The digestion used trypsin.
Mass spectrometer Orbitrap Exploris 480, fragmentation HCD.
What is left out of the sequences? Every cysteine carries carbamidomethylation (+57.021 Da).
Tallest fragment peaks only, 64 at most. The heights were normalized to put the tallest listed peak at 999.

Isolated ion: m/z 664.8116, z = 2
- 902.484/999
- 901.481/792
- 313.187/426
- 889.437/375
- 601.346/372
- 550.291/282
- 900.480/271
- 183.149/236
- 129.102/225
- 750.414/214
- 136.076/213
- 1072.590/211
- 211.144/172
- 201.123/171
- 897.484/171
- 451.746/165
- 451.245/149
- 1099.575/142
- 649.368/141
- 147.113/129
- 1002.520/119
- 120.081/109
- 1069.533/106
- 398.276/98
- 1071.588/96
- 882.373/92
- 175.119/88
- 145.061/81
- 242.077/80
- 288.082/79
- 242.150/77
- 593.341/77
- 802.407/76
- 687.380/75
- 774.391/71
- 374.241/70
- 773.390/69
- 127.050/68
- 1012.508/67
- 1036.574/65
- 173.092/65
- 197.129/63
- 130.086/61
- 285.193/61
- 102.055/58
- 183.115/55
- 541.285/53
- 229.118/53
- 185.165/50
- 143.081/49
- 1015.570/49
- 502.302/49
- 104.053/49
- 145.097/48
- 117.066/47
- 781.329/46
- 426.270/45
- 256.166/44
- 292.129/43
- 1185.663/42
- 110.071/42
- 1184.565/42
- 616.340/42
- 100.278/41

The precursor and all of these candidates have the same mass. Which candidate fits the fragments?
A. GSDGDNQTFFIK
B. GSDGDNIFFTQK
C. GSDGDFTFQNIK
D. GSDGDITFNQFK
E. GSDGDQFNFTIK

C
b and y ions matched: 6 for A, 6 for B, 10 for C, 6 for D and 6 for E.

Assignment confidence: secure
Marked peaks: 129.10 y1-H2O | 750.41 y6 | 897.48 y7 | 649.37 y5 | 147.11 y1 | 120.08 immonium F | 1069.53 y9 | 145.06 b2 | 242.08 b3-H2O | 374.24 y3 | 127.05 b2-H2O | 1012.51 y8 | 130.09 y1-NH3 | 502.30 y4 | 117.07 a2 | 1184.57 y10
Likely co-fragmented peptide: EVPLSDAEQAIR [z=2] - 175.12 y1 | 229.12 b2 | 616.34 y5 | 687.38 y6 | 802.41 y7 | 889.44 y8 | 1002.52 y9 | 1099.58 y10